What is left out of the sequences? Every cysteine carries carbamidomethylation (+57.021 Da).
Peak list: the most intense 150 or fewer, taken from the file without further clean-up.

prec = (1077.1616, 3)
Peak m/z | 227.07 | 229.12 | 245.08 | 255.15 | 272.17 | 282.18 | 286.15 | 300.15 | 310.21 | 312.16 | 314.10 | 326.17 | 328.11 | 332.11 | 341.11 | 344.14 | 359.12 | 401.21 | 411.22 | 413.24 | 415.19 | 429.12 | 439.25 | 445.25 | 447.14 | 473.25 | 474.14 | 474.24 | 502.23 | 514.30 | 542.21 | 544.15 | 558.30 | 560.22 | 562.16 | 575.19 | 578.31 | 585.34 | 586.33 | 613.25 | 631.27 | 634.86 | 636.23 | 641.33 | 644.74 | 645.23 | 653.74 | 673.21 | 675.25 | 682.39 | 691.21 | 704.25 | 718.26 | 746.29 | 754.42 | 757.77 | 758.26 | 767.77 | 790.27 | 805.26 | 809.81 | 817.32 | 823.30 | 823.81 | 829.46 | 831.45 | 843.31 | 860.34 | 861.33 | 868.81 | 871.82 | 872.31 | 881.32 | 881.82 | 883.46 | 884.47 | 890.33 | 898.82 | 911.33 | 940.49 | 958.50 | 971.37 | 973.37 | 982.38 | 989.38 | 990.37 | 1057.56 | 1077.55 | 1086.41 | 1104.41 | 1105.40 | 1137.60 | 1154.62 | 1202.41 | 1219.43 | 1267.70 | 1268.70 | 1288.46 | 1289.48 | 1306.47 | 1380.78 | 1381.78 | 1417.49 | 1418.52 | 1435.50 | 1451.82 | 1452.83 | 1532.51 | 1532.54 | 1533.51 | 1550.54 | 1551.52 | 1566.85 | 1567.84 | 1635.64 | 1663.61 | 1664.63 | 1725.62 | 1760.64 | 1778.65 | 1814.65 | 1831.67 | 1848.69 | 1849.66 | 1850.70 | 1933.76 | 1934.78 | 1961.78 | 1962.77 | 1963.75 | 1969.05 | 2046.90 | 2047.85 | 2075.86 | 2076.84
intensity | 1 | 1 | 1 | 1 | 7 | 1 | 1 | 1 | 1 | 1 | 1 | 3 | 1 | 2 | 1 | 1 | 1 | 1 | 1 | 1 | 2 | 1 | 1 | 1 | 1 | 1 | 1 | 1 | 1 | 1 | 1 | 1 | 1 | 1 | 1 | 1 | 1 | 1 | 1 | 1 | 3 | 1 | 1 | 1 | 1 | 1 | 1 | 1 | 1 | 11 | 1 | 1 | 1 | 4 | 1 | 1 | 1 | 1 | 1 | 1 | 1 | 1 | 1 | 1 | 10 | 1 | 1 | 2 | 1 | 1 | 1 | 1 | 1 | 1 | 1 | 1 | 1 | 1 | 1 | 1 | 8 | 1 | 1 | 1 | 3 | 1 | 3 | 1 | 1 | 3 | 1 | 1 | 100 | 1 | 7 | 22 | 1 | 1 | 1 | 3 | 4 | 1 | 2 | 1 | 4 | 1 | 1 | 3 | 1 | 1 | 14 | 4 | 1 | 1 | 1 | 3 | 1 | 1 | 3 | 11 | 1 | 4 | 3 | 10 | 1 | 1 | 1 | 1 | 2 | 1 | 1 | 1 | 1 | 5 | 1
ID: REESEDNEDDSEDIDAILPVEFPALEPR (firm)
Formula: C136H209N35O56
Theoretical neutral mass: 3228.4582 Da
Precursor mass error: +1.5 ppm
Intensity explained: 89%
Cleavages seen: 25 of 27
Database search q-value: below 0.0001
From protein: SKI2 protein (SMACR_06856, A0A8S8ZM36)
Order not shown by the fragments: R1-E2, P27-R28
Peak labels: y(2) = 272.17 | y(3) = 401.21 | y(4) = 514.30 | y(5) = 585.34 | y(6) = 682.39 | y(7) = 829.46 | y(8) = 958.50 | y(9) = 1057.56 | y(10) = 1154.62 | y(11) = 1267.70 | y(12) = 1380.78 | y(13) = 1451.82 | y(14) = 1566.85 | b(2) = 286.15 | b(3) = 415.19 | b(4) = 502.23 | b(5) = 631.27 | b(6) = 746.29 | b(7) = 860.34 | b(8) = 989.38 | b(9) = 1104.41 | b(10) = 1219.43 | b(11) = 1306.47 | b(11)^2+ = 653.74 | b(12) = 1435.50 | b(12)^2+ = 718.26 | b(13) = 1550.54 | b(14) = 1663.61 | b(15) = 1778.65 | b(16) = 1849.66 | b(17) = 1962.77 | b(18) = 2075.86 | y(2)-NH3 = 255.15 | y(8)-H2O = 940.49 | y(10)-NH3 = 1137.60 | b(5)-H2O = 613.25 | b(7)-NH3 = 843.31 | b(8)-H2O = 971.37 | b(9)-H2O = 1086.41 | b(10)-NH3 = 1202.41 | b(11)-H2O = 1288.46 | b(11)-H2O^2+ = 644.74 | b(11)-NH3^2+ = 645.23 | b(12)-H2O = 1417.49 | b(13)-H2O = 1532.51 | b(14)-H2O^2+ = 823.30 | b(14)-NH3^2+ = 823.81 | b(15)-H2O = 1760.64 | b(15)-NH3^2+ = 881.32 | b(16)-H2O = 1831.67 | b(17)-NH3^2+ = 973.37 | a(17) = 1934.78 | a(18) = 2047.85 | ED-H2O internal = 227.07 | DI internal = 229.12 | ED internal = 245.08 | PAL internal = 282.18 | IDA internal = 300.15 | LPV internal = 310.21 | SED-H2O internal = 314.10 | PVE internal = 326.17 | SED internal = 332.11 | EDN-H2O internal = 341.11 | DID internal = 344.14 | EDN internal = 359.12 | PALE internal = 411.22 | IDAI internal = 413.24 | LPVE internal = 439.25 | EDDS internal = 447.14 | DNED internal = 474.14 | PVEFPA internal = 641.33 | b(15)-NH3^2+ isotope = 881.82 | y(11) isotope = 1268.70 | y(12) isotope = 1381.78 | b(13)-H2O isotope = 1533.51

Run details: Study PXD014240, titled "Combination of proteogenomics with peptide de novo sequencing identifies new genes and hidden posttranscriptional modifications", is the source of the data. Organism: Sordaria macrospora. Sample details: strain: R19027 (wild type); genotype: wild type; genome: PRJNA391581; material: mycelium; time: 7 days; medium: BMM liquid medium; method: trypsin digestion, pH 8. Proteins were digested with trypsin.